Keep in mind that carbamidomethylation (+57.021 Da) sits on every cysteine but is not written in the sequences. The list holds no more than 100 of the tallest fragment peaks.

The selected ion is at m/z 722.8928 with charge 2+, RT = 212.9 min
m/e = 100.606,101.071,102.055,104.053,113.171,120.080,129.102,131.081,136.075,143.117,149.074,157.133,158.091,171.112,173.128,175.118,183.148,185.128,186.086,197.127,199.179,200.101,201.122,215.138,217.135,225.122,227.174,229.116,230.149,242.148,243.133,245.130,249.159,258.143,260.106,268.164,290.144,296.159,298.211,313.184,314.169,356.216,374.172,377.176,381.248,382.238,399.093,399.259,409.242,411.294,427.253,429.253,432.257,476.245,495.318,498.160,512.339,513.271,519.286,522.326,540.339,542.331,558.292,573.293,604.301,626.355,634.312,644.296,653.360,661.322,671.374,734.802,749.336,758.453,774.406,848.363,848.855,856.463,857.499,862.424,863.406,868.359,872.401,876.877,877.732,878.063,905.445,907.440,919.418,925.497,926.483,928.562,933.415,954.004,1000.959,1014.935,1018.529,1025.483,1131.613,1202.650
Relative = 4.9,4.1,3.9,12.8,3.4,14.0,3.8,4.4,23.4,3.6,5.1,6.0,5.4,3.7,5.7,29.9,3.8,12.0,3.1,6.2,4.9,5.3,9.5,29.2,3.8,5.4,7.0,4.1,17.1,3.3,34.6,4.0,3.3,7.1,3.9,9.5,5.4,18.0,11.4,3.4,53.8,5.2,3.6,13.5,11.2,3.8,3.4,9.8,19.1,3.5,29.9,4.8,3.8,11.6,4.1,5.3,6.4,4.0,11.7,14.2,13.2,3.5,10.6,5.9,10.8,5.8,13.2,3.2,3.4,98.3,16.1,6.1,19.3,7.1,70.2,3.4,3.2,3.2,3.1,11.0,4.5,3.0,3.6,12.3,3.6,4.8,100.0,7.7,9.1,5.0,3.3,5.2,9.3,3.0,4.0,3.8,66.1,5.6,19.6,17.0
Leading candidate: ELALLMLGQVSDR
Certainty: almost certain, 99%
Other possibilities: none
PTMs: none; Precursor error: -3.1 ppm; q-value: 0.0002; Order not shown by the fragments: E1-L2
Peak labels: {"y1": 175.118, "y2": 290.144, "y3": 377.176, "y4": 476.245, "y5": 604.301, "y6": 661.322, "y7": 774.406, "y8": 905.445, "y9": 1018.529, "y10": 1131.613, "y11": 1202.650, "b2": 243.133, "b3": 314.169, "b4": 427.253, "b5": 540.339, "b6": 671.374, "y1-NH3": 158.091, "y6-NH3": 644.296, "b2-H2O": 225.122, "b3-H2O": 296.159, "b4-H2O": 409.242, "b5-H2O": 522.326, "b6-H2O": 653.360, "a1": 102.055, "a2": 215.138, "a4": 399.259, "a5": 512.339, "internal-LG-CO": 143.117, "internal-LA-CO": 157.133, "internal-LG": 171.112, "internal-LA": 185.128, "internal-GQ": 186.086, "internal-LL-CO": 199.179, "internal-LM-CO": 217.135, "internal-LL": 227.174, "internal-LM": 245.130, "internal-LAL": 298.211, "internal-LALL": 411.294, "internal-ALLM": 429.253, "imm Q": 101.071, "imm M": 104.053}

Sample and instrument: The sample was digested using trypsin. Mass spectrometer: Q Exactive. Fragmentation method: HCD.